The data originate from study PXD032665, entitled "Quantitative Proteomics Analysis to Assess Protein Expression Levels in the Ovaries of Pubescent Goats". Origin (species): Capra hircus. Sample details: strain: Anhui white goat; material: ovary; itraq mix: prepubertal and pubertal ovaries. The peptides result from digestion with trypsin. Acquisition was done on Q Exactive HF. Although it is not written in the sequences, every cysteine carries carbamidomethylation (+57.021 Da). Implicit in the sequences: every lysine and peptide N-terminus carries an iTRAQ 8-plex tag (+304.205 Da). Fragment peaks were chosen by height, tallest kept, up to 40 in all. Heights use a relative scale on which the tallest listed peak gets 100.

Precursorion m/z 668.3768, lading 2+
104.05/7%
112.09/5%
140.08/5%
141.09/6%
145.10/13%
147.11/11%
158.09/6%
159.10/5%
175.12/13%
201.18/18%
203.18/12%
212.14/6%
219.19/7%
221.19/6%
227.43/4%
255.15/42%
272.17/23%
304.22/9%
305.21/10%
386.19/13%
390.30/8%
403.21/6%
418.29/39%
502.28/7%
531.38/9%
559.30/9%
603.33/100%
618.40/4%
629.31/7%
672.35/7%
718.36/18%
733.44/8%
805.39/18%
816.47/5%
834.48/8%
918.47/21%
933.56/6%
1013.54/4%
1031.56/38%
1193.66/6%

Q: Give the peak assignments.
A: y1 +R 175.12, y2 +P 272.17, y3 +M 403.21, y4 +V 502.28, y5 +T 603.33, y6 +N(deam) 718.36, y7 +S 805.39, y8 +L 918.47, b1 +L 418.29, b2 +L 531.38, b3 +S 618.40, b4 +N(deam) 733.44, b5 +T 834.48, b6 +V 933.56, y1-NH3 158.09, y2-NH3 255.15, y3-NH3 386.19, b5-H2O 816.47, a1 390.30, M immonium 104.05, R-NH3 immonium 112.09

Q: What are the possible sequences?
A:
- LLSN(deam)TVMPR 0.99